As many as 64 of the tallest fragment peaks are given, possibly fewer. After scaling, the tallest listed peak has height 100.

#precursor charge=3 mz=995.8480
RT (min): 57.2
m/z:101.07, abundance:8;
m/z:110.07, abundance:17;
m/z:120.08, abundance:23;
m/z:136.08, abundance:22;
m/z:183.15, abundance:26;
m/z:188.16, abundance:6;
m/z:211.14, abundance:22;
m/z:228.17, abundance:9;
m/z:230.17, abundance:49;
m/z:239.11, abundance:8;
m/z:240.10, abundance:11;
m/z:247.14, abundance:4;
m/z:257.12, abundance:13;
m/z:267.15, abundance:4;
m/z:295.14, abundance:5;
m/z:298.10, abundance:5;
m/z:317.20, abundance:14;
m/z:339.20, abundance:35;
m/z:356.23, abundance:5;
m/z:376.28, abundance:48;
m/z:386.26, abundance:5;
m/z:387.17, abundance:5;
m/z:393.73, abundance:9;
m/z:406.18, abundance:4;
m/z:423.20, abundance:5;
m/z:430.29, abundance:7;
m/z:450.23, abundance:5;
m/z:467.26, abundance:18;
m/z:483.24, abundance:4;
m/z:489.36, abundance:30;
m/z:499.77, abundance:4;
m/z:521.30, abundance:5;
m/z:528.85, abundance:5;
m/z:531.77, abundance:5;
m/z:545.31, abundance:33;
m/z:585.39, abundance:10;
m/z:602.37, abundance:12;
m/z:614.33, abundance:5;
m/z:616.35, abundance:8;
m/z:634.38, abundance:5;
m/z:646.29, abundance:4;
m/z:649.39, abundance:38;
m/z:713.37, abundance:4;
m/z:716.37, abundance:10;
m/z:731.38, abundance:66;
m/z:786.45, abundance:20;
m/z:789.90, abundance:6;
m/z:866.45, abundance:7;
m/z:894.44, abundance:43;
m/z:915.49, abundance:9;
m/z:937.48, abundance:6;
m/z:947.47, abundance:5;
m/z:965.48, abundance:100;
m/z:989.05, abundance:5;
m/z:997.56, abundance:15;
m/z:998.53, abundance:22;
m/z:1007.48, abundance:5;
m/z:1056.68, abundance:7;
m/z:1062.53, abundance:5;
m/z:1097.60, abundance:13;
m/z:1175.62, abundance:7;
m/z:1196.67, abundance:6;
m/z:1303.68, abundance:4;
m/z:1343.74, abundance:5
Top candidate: [TMT6plex]-SLDADYAPLQQFFVVM[Oxidation]EHC[Carbamidomethyl]LK[TMT6plex] - very strong
Modified residues: a TMT 6/10/11-plex tag on the N-terminus, oxidation on M16, carbamidomethylation on C19 and a TMT 6/10/11-plex tag on K21; Elemental formula: C130[13C]8H211N29[15N]2O38S2; Theoretical neutral mass: 2984.5182 Da; Error: +1.3 ppm; Share of listed intensity explained: 84%; Bonds covered: 16 of 20; Protein match: RUN and FYVE domain-containing protein 1 (Rufy1, Q8BIJ7); Position in protein: 141-161; Observed mass: 2984.522 Da
Ions assigned: {"101.07": "imm. Q", "110.07": "imm. H", "120.08": "imm. F", "136.08": "imm. Y", "183.15": "internal-PL-CO", "211.14": "internal-PL", "230.17": "intact tag", "247.14": "internal-FV", "257.12": "internal-QQ", "267.15": "internal-FF-CO", "295.14": "internal-FF", "298.10": "internal-HC[Carbamidomethyl]", "317.20": "b_1+", "339.20": "internal-PLQ", "376.28": "y_1+", "393.73": "y_4++", "423.20": "internal-QFF", "430.29": "b_2+", "467.26": "internal-PLQQ", "489.36": "y_2+", "499.77": "y_6-CH4SO++", "531.77": "y_6++", "545.31": "b_3+", "614.33": "internal-PLQQF", "616.35": "b_4+", "649.39": "y_3+", "713.37": "b_5-H2O+", "731.38": "b_5+", "786.45": "y_4+", "866.45": "a_6+", "894.44": "b_6+", "915.49": "y_5+", "937.48": "a_7+", "947.47": "b_7-H2O+", "965.48": "b_7+", "998.53": "y_6-CH4SO+", "1062.53": "b_8+", "1097.60": "y_7-CH4SO+", "1175.62": "b_9+", "1196.67": "y_8-CH4SO+", "1303.68": "b_10+", "1343.74": "y_9-CH4SO+"}

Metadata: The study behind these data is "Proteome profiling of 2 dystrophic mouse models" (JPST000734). Origin (species): Mus musculus. Conditions of this sample: strain: C57BL/6 background; material: tibialis anterior muscle; health: mixed: healthy and Duchenne muscular dystrophy models; multiplexed genotypes: wild type, mdx, mdx52 (3 mice each); fraction: IEF fraction 49. Digest: trypsin. Spectra were recorded on Q Exactive using HCD fragmentation.